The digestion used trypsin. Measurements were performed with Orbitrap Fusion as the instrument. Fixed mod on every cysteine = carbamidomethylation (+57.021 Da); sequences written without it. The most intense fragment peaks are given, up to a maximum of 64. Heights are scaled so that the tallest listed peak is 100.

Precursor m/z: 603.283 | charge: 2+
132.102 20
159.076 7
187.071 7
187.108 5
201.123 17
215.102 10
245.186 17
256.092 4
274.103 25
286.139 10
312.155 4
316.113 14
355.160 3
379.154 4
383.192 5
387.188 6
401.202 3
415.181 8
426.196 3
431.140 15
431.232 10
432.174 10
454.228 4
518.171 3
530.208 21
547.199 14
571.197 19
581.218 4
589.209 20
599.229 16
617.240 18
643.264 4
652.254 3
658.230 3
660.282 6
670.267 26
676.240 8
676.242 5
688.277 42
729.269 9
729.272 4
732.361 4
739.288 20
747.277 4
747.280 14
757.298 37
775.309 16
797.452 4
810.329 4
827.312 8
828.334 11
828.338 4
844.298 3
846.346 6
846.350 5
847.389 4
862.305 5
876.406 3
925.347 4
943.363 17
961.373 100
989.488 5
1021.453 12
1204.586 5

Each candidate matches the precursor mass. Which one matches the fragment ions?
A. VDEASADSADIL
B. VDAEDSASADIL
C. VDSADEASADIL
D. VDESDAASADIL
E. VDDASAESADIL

The answer is VDAEDSASADIL, option B.

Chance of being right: 99%
Fragment ions:
132.10 → y1
159.08 → internal SA
187.07 → internal DA
187.11 → a2
215.10 → b2
245.19 → y2
256.09 → internal DSA-H2O
274.10 → internal DSA
286.14 → b3
316.11 → internal DAE
387.19 → a4
415.18 → b4
431.14 → internal DAED
530.21 → b5
599.23 → b6-H2O
617.24 → b6
660.28 → a7
670.27 → b7-H2O
688.28 → b7
757.30 → b8-H2O
775.31 → b8
828.34 → b9-H2O
846.35 → b9
943.36 → b10-H2O
961.37 → b10